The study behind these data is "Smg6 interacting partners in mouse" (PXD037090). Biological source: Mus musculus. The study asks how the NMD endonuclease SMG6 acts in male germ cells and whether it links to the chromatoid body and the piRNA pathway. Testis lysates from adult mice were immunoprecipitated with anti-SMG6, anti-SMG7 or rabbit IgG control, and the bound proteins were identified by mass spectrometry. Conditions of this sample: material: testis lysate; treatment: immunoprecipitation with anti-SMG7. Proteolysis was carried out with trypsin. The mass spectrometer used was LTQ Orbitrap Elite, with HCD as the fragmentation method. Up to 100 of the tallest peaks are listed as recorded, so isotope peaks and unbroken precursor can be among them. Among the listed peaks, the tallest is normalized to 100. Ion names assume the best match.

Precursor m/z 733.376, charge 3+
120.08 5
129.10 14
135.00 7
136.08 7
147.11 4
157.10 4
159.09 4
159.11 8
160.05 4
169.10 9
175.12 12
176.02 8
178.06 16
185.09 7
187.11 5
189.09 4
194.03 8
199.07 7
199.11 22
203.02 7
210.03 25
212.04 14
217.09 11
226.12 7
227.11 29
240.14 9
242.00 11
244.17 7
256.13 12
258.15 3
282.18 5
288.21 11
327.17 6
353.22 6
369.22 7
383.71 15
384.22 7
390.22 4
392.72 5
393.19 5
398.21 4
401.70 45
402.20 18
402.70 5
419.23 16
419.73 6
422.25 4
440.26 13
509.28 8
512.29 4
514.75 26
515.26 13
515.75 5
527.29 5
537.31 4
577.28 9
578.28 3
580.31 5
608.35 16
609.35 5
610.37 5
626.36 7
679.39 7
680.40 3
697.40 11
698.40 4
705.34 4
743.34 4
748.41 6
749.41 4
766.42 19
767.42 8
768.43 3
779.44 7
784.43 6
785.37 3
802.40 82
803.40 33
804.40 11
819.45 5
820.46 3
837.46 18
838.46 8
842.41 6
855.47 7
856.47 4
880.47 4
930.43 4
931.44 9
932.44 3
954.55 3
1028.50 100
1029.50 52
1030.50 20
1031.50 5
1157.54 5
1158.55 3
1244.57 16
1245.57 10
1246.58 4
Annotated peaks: 175.12 y1, 288.21 y2, 577.28 y4, 705.34 y5, 802.40 y6, 401.70 y6^2, 931.44 y7, 1028.50 y8, 514.75 y8^2, 1157.54 y9, 1244.57 y10, 185.09 b2, 256.13 b3, 369.22 b4, 440.26 b5, 527.29 b6, 626.36 b7, 697.40 b8, 784.43 b9, 855.47 b10, 954.55 b11, 785.37 y6-NH3, 393.19 y6-NH3^2, 422.25 b5-H2O, 509.28 b6-H2O, 608.35 b7-H2O, 679.39 b8-H2O, 766.42 b9-H2O, 837.46 b10-H2O, 157.10 a2, 159.11 int(SV-CO), 169.10 int(PA), 187.11 int(SV), 189.09 int(SE-CO), 199.07 int(SE-H2O), 199.11 int(EP-CO), 217.09 int(SE), 226.12 int(PQ), 227.11 int(EP), 240.14 int(ASV-H2O), 258.15 int(ASV), 282.18 int(PAL), 353.22 int(PALA), 402.20 y6^2 iso1, 402.70 y6^2 iso2, 515.26 y8^2 iso1, 515.75 y8^2 iso2, 578.28 y4 iso1, 609.35 b7-H2O iso1, 680.40 b8-H2O iso1, 698.40 b8 iso1, 767.42 b9-H2O iso1, 768.43 b9-H2O iso2, 803.40 y6 iso1, 804.40 y6 iso2, 838.46 b10-H2O iso1, 856.47 b10 iso1, 932.44 y7 iso1, 1029.50 y8 iso1, 1030.50 y8 iso2, 1031.50 y8 iso3, 1158.55 y9 iso1, 1245.57 y10 iso1, 1246.58 y10 iso2
Candidate peptides:
  SPALASVASAVSEPEPQC(cam)ELR (prob. 0.90)
Modified residues: carbamidomethylation on C18
Chemical formula: C92H152N26O34S
Theoretical neutral mass: 2197.0685 Da
Share of listed intensity explained: 76%
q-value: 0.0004
Precursor neutral mass: 2197.106 Da
Residues whose order the peaks leave open: S1-P2, C18-E19